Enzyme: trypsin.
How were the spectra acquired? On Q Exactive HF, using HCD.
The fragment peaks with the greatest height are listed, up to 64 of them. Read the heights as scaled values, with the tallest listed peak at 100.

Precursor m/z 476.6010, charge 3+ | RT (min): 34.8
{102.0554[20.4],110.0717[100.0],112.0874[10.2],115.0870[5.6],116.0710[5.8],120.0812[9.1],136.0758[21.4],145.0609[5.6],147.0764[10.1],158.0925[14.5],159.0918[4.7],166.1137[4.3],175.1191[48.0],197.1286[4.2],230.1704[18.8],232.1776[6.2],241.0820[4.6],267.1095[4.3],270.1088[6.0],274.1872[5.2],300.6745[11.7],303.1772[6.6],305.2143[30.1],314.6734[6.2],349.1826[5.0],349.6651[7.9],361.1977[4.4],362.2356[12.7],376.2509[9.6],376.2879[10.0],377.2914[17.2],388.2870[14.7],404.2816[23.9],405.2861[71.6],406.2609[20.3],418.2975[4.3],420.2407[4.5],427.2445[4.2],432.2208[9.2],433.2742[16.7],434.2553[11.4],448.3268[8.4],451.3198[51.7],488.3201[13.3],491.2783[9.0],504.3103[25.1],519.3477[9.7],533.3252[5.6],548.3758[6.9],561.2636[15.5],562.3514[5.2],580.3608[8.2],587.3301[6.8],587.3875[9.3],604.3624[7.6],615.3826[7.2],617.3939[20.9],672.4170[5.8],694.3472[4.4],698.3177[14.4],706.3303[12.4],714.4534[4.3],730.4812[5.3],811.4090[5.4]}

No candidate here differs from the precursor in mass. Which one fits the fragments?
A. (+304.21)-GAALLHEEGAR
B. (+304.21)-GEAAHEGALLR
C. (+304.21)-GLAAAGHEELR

Chosen: A ((+304.21)-GAALLHEEGAR).

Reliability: confident, 99%
Assignments:
102.0554: immonium E
110.0717: immonium H
112.0874: immonium R-NH3
158.0925: y1-NH3
175.1191: y1
267.1095: int. HE
303.1772: y3
305.2143: cleaved tag
349.6651: y6 2+
362.2356: b1
432.2208: y4
433.2742: b2
504.3103: b3
561.2636: y5
617.3939: b4
698.3177: y6
730.4812: b5
811.4090: y7